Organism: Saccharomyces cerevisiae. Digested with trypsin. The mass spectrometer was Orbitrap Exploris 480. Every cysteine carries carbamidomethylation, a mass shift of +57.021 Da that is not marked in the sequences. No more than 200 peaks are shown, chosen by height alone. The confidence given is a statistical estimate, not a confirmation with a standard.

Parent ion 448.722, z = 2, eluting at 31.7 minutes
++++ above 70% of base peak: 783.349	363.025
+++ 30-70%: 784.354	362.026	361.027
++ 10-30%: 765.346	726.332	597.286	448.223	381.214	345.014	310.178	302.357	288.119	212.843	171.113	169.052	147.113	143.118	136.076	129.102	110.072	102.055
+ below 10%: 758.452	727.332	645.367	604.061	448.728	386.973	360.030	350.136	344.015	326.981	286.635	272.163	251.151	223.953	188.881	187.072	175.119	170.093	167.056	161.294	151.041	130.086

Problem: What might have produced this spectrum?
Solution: LGESEAYK
How sure: 99%
Alternative assignments: none in contention

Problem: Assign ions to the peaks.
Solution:
102.055 → E immonium
129.102 → y1-H2O
130.086 → y1-NH3
136.076 → Y immonium
143.118 → a2
147.113 → y1
171.113 → b2
187.072 → internal GE
272.163 → a3
288.119 → internal SEA
310.178 → y2
381.214 → y3
597.286 → y5
726.332 → y6
727.332 → y6 M+1
765.346 → y7-H2O
783.349 → y7
784.354 → y7 M+1

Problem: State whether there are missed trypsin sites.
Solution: No site was missed.

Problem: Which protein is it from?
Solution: Mitochondrial import inner membrane translocase subunit TIM44 (TIM44, Q01852), residues 82 to 89.

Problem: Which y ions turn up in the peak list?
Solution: y1, y2, y3, y5, y6 and y7.

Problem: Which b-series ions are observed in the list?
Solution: b2.